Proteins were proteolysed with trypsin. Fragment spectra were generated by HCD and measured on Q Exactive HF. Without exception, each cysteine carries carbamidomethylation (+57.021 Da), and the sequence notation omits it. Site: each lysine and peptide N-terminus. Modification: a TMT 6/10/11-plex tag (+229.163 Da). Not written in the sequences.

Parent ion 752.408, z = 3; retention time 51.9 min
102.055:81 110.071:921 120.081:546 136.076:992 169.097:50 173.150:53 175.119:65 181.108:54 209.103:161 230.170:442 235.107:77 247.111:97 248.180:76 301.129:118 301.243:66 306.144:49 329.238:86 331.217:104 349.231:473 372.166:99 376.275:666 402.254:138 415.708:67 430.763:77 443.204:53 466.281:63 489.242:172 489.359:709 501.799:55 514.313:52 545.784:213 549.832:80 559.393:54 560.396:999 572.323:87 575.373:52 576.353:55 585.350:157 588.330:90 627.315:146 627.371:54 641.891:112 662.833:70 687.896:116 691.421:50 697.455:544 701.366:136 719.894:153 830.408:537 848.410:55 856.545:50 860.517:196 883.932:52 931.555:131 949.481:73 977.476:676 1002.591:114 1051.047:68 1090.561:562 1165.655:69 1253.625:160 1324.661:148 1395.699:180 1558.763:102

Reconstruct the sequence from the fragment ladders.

The precursor at m/z 752.408, charge 3+, has a neutral mass of 2254.202 Da.

The y series is read from the C-terminus and starts from water plus a proton (19.018):
y1 376.275: +357.257 = K(+229.16)
y2 489.359: +113.084 = L/I
y3 560.396: +71.037 = A
y4 697.455: +137.059 = H
y5 860.517: +163.062 = Y
y6 931.555: +71.038 = A
y7 1002.591: +71.036 = A
y8 1165.655: +163.064 = Y
Mass difference, last y ion to MH+: 1089.55 = an unresolved gap

b ladder (N-terminus first), start = proton (1.007):
b1 329.238: +328.231 = V with the terminal +229.16
b3 572.323: +243.085 = a gap that could be D + Q, or E + N, or G + W
b4 701.366: +129.043 = E
b5 830.408: +129.042 = E
b6 977.476: +147.068 = F
b7 1090.561: +113.085 = L/I
b8 1253.625: +163.064 = Y
b9 1324.661: +71.036 = A
b10 1395.699: +71.038 = A
b11 1558.763: +163.064 = Y

The steps fix V{243.085}EEFLYAAYHALK, where a mass stands for residues that they leave open. Read L as L or I.

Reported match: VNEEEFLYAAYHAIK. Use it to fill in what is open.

- NE: calculated 243.086, observed 243.085
The peptide's calculated mass is 2254.204 Da.

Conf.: 99%
Matched peaks:
mz,ion
102.06,imm E
110.07,imm H
120.08,imm F
136.08,imm Y
181.11,int HA-CO
209.10,int HA
230.17,cleaved tag
235.11,int YA
301.13,int YH
301.24,a1
306.14,int YAA
329.24,b1
349.23,y4++
372.17,int AYH
376.28,y1
430.76,y5++
443.20,int AAYH
466.28,y6++
489.36,y2
501.80,y7++
560.40,y3
572.32,b3
697.46,y4
701.37,b4
830.41,b5
848.41,b12++
860.52,y5
883.93,b13++
931.56,y6
949.48,a6
977.48,b6
1002.59,y7
1090.56,b7
1165.66,y8
1253.63,b8
1324.66,b9
1395.70,b10
1558.76,b11